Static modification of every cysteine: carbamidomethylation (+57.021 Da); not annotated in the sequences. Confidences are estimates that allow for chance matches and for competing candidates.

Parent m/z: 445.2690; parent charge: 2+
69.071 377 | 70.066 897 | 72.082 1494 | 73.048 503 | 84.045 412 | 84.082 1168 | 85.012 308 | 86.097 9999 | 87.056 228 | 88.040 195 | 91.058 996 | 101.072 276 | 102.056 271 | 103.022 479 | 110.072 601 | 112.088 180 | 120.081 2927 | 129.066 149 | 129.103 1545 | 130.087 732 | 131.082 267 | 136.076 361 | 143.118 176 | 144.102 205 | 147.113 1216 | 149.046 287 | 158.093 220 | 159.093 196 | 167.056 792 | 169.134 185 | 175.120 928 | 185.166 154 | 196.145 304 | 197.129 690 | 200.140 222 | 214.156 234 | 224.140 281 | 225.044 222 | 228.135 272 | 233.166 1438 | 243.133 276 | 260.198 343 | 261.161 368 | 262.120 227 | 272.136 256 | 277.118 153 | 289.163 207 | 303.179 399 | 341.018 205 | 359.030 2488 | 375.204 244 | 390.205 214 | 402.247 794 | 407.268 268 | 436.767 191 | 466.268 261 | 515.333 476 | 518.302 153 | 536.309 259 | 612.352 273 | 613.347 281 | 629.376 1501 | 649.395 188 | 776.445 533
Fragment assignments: 175.120: y1, 289.163: y2, 402.247: y3, 515.333: y4, 629.376: y5, 776.445: y6, 261.161: b2, 375.204: b3, 158.093: y1-NH3, 272.136: y2-NH3, 612.352: y5-NH3, 233.166: a2, 200.140: NL-CO internal, 228.135: NL internal, 262.120: FN internal, 86.097: immonium L/I, 87.056: immonium N, 112.088: immonium R-NH3, 120.081: immonium F
Putative IDs: {"IFNLLNR": "99%"}
Formula: C41H68N12O10
Calculated monoisotopic mass: 888.5181 Da
Mass error: +6.0 ppm
Share of listed intensity explained: 50%
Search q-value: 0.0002
Neutral mass: 888.523 Da
Residues whose order the peaks leave open: none

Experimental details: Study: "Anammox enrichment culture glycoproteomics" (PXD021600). Species listed for the study: Candidatus Kuenenia stuttgartensis and Candidatus Brocadia sapporoensis. Experimental condition: material: enrichment culture biomass. Digestion was done with trypsin. These are HCD spectra acquired on Q Exactive.